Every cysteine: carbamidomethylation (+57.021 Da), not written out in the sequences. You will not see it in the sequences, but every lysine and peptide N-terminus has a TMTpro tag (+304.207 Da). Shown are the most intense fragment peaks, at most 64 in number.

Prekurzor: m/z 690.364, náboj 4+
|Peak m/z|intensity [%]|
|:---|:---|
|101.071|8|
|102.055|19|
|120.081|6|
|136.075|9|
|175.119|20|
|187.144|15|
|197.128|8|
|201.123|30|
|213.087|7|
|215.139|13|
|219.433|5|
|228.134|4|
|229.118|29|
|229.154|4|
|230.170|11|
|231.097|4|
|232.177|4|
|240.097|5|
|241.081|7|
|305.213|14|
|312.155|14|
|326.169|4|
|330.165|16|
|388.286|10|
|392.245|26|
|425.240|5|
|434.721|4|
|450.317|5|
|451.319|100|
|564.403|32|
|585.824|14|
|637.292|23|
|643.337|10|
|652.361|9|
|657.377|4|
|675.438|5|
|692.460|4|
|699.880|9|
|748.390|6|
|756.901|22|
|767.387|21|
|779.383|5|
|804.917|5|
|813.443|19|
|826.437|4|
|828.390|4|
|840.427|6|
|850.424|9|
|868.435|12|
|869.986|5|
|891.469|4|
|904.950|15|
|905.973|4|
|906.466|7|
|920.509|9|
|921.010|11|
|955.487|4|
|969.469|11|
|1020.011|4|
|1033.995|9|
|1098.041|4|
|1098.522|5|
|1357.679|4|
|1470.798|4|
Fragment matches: 451.32 = y1 | 564.40 = y2 | 692.46 = y3 | 392.25 = b1 | 652.36 = b3 | 767.39 = b4 | 868.44 = b5 | 804.92 = b11^2+ | 840.43 = b12^2+ | 904.95 = b13^2+ | 969.47 = b14^2+ | 1034.00 = b15^2+ | 675.44 = y3-NH3 | 850.42 = b5-H2O | 312.16 = internal DTL-H2O | 330.17 = internal DTL | 101.07 = immonium Q | 102.06 = immonium E | 136.08 = immonium Y | 305.21 = whole tag
Assignment: SPYDTLELDRNAEEEQIK
Posterior probability: 0.99
Bond coverage: 11 of 17; Order taken from the database: P2-Y3, L6-N11

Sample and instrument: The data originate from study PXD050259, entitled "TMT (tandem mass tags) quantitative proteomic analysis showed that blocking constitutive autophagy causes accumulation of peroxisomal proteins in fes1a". Organism of origin: Arabidopsis thaliana. The study asks how autophagy contributes to acquired thermotolerance in Arabidopsis lacking the HSP70 co-chaperone FES1a. atg7 and atg7 fes1a seedlings were heat-acclimated, exposed to lethal heat stress and allowed to recover for 24 h, with unstressed seedlings as controls, in three biological replicates. Proteomes were compared by TMT quantitative proteomics. Conditions of this sample: material: seedlings; medium: MS solid medium. Protease used: trypsin. Spectra from Q Exactive HF, fragmentation method HCD.